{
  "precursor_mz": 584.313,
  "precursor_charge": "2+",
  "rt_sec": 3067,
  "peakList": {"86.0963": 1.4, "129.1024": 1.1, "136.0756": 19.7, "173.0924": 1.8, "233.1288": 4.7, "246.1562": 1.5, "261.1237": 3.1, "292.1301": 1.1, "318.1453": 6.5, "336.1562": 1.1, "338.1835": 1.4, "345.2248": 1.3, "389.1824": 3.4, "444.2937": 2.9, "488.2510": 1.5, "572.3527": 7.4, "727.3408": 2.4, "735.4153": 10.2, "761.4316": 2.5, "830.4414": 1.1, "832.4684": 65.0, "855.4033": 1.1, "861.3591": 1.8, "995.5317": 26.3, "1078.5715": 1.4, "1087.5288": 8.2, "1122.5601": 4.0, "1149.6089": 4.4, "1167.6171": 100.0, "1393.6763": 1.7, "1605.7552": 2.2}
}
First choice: ATYPYQVVRA
ID confidence: 99%
Also possible: nothing close
PTMs: none
Chemical formula: C54H82N14O15
Monoisotopic mass: 1166.6084 Da
Intensity explained: 89%
Cleavages seen: 8 of 9
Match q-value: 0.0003
From protein: Solute carrier family 25 member 32 (SLC25A32, Q9H2D1)
Protein positions: 241-250
Observed mass: 1166.611 Da
Residues whose order the peaks leave open: A1-T2
Fragment annotation:
m/z 1167.6171: precursor
m/z 832.4684: y7
m/z 995.5317: y8
m/z 136.0756: imm Y
m/z 735.4153: y6
m/z 572.3527: y5
m/z 318.1453: b3-H2O
m/z 233.1288: internal YP-CO
m/z 389.1824: internal PYQ
m/z 261.1237: internal YP
m/z 444.2937: y4
m/z 173.0924: b2
m/z 488.2510: internal PYQV
m/z 246.1562: y2
m/z 1078.5715: b9
m/z 345.2248: y3
m/z 292.1301: internal YQ
m/z 336.1562: b3

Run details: The material is from Homo sapiens. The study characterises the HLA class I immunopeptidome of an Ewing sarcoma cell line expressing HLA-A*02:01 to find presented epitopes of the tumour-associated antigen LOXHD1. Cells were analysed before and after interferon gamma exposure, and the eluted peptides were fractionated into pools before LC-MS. The sample: run type: fraction series; strain: SK-N-MC expressing HLA-A*02:01; material: cells; health: Ewing sarcoma; treatment: untreated; extract: HLA class I peptides (bb7.2 immunoprecipitation); fraction: 7. Digestion protocol: none (no protease). What were the spectra measured on? Orbitrap Fusion.